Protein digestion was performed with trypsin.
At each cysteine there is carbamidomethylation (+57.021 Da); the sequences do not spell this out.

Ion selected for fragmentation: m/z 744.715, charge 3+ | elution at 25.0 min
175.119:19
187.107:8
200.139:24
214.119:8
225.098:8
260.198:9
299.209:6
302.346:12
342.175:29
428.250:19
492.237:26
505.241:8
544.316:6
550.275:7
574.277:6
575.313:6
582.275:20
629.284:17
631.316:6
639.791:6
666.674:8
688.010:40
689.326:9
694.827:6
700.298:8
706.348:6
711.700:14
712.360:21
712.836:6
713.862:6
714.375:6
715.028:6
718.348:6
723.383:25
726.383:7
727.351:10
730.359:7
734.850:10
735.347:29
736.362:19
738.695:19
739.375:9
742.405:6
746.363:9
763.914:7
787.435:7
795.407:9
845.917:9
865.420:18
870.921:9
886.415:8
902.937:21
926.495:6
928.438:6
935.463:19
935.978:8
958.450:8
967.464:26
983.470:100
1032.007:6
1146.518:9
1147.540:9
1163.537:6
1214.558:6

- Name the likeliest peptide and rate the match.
  VAKENTVIVDGM(ox)GDKDAIANR [0.99]

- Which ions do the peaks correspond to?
  175.119,y1
299.209,b3
428.250,b4
544.316,y5
550.275,y11-CH4SO(2+)
582.275,y11(2+)
639.791,y12(2+)
688.010,y19(3+)
689.326,y13(2+)
723.383,p-CH4SO(3+)
742.405,b7
787.435,y7
795.407,y15(2+)
845.917,y16(2+)
902.937,y17(2+)
935.463,y18-CH4SO(2+)
958.450,y18-H2O(2+)
967.464,y18(2+)
1146.518,y11-NH3
1163.537,y11